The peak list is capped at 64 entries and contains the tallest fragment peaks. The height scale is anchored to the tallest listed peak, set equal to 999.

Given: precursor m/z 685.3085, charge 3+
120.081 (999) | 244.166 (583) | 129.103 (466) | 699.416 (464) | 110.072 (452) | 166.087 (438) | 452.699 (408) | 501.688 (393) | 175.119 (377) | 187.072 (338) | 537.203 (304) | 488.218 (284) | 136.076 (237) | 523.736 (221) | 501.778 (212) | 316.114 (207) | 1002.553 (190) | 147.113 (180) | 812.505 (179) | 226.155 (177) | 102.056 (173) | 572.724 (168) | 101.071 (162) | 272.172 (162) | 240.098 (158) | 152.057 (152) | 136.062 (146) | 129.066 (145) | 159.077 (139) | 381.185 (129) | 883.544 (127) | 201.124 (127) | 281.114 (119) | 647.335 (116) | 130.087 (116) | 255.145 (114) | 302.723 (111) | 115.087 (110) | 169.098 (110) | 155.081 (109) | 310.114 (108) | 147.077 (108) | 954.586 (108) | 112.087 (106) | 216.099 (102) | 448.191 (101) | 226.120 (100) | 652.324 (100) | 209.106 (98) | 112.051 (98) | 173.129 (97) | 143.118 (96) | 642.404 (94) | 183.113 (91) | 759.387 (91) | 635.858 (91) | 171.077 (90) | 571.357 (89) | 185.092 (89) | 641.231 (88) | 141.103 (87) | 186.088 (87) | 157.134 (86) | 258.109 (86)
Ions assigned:
175.119 y1 +R
272.172 y2 +P
571.357 y5 +SVI
642.404 y6 +A
699.416 y7 +G
812.505 y8 +L
883.544 y9 +A
954.586 y10 +A
255.145 y2-NH3
501.688 b8-H3PO4^2
537.203 b9-H3PO4^2
572.724 b10-H3PO4^2
216.099 internal GAS
258.109 internal DAA
102.056 imm. E
110.072 imm. H
112.087 imm. R-NH3
Rank 1: RES[Phospho]EVS[Phospho]HDAALGASVIPR (prob. 90%)
PTMs: phosphorylation on S3 and phosphorylation on S6; Bonds covered: 8 of 17; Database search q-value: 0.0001; Protein: AMP-activated protein kinase glycogen-binding domain-containing protein (NCU06247, Q7SBR0); Protein positions: 1054-1071; Order taken from the database: R1-D8, S14-I16

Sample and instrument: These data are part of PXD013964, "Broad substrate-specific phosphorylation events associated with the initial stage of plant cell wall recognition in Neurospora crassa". The biological material was derived from Neurospora crassa. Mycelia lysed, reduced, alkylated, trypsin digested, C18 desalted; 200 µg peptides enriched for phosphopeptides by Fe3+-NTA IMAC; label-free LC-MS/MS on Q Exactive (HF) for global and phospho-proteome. The sample: strain: FGSC 2489; genotype: wild type; medium: Vogel's salts, pre-grown on 2% sucrose; treatment: D-glucose; dose: 2 mM; time: 2 minute; extract: IMAC phosphopeptide enrichment. The digestion used trypsin.